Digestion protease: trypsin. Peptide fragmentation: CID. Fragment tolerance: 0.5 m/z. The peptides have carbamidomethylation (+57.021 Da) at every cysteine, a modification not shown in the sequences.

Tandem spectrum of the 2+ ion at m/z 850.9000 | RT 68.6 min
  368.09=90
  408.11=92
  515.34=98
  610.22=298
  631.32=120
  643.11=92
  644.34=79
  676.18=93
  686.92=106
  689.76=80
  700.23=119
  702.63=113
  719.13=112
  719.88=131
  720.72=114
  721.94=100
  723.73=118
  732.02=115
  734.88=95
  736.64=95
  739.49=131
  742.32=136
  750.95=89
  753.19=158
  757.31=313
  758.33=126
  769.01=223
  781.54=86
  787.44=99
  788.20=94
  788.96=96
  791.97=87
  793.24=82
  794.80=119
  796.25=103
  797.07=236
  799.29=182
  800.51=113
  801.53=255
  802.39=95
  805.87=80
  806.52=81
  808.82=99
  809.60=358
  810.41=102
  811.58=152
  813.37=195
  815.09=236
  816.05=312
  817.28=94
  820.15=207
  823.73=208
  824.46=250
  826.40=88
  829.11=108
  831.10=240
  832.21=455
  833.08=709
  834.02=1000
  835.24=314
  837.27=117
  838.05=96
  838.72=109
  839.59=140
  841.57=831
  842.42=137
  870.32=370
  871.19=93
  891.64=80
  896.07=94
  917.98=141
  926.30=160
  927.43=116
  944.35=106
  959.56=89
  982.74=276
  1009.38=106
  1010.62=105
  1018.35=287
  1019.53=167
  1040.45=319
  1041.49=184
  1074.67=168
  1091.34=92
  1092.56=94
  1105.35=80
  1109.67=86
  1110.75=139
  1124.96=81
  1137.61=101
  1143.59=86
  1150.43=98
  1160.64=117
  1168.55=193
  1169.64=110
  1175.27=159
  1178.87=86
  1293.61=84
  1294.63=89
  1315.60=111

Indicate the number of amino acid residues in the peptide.
Length: 15 residues.

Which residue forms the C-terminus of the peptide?
The residue is lysine (K).

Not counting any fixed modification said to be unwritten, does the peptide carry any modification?
No, there is none to report.

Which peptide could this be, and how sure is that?
EANAFQGLLFSDTCK
Conf.: near certain

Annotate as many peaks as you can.
408.11 y3, 610.22 y5, 757.31 y6, 870.32 y7, 1040.45 y9, 1168.55 y10, 1315.60 y11, 750.95 y13(2+), 944.35 b9, 1293.61 b12, 368.09 b4-18, 700.23 b7-18, 813.37 b8-18, 841.57 precursor-18(2+), 758.33 y6+i, 871.19 y7+i, 1041.49 y9+i, 1169.64 y10+i